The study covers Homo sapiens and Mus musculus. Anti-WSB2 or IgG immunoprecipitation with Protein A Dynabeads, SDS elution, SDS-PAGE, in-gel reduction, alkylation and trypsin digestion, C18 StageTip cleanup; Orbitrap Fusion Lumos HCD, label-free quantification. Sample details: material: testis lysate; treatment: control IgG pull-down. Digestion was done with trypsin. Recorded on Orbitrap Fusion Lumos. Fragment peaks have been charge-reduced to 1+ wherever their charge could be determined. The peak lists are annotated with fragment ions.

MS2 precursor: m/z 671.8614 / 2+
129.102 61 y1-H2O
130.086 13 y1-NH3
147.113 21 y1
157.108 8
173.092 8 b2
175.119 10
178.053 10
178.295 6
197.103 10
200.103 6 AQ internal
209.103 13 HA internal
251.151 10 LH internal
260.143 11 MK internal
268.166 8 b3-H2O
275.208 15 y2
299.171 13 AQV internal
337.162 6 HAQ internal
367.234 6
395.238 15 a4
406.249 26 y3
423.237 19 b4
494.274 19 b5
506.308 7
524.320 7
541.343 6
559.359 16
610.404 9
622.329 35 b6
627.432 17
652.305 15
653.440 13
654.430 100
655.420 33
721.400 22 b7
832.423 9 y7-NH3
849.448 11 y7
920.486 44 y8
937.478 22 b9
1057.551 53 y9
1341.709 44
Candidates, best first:
#1 ATLHAQVTDMKK	99%
PTMs: none
Formula: C57H99N17O18S
Calculated monoisotopic mass: 1341.7075 Da
Mass error: +0.6 ppm
Explained intensity: 59%
Bonds covered: 9 of 11
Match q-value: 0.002
Source protein: Myosin-9 (Myh9, Q8VDD5)
Observed mass: 1341.708 Da
Specificity: one end was not made by the enzyme